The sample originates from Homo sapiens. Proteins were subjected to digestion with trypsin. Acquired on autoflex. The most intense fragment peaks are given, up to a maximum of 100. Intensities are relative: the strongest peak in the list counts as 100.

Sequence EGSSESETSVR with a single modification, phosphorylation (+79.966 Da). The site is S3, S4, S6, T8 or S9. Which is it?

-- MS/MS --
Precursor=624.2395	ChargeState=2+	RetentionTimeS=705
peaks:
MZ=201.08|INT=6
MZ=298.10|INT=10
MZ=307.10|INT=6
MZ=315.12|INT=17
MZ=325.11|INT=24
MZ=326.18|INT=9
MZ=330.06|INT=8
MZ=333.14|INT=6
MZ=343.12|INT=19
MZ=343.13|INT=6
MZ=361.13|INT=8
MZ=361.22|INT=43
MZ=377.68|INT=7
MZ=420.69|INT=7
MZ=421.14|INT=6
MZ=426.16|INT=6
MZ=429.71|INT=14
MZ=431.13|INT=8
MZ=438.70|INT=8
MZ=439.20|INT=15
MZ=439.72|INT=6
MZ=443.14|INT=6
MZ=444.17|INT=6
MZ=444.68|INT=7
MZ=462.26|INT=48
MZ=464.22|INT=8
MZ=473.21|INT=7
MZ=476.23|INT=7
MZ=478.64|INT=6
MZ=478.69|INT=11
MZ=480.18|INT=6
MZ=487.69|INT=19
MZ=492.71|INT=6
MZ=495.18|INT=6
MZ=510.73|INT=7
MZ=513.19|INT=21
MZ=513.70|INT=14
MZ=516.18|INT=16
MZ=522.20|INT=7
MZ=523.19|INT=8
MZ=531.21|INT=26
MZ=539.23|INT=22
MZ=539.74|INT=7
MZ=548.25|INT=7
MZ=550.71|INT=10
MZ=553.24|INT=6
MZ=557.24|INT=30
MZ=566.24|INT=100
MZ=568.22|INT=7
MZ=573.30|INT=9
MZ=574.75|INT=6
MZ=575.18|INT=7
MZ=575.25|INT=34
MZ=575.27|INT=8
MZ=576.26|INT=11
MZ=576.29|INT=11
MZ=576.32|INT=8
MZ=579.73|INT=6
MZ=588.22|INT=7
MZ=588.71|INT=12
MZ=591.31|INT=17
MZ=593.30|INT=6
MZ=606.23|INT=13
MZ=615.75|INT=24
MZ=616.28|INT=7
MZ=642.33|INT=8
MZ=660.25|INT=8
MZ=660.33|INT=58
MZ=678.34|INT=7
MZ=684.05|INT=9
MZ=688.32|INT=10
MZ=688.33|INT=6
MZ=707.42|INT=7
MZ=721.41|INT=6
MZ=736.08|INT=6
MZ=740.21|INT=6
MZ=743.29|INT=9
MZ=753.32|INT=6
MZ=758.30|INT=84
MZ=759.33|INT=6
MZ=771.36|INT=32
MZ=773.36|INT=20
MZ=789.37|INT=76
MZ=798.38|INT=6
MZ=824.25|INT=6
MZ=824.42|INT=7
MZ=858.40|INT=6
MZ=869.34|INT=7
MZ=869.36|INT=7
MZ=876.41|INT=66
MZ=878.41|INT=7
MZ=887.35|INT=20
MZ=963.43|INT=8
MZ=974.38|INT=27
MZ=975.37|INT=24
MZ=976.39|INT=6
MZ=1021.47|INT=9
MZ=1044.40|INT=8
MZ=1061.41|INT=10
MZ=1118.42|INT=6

The peptide is EGSSES(+79.97)ETSVR, with the modification on S6. S6 accounts for y(6) at 758.30 and y(7) at 887.35, which S4 cannot do. Take y(4) at 462.26 and y(5) at 591.31: this evidence fits S6 and not T8. When tested against y(6) at 758.30, y(7) at 887.35 and y(8) at 974.38, the placement at S6 holds and the placement at S3 does not.

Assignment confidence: secure, 99%
Fragment ions: 361.22: y(3); 462.26: y(4); 478.69: y(8)-18(2+); 487.69: y(8)(2+); 510.73: y(10)-98(2+); 522.20: y(9)-18(2+); 531.21: y(9)(2+); 550.71: y(10)-18(2+); 573.30: y(5)-18; 575.25: parent-98(2+); 591.31: y(5); 660.33: y(6)-98; 758.30: y(6); 789.37: y(7)-98; 869.34: y(7)-18; 876.41: y(8)-98; 887.35: y(7); 963.43: y(9)-98; 974.38: y(8); 1061.41: y(9)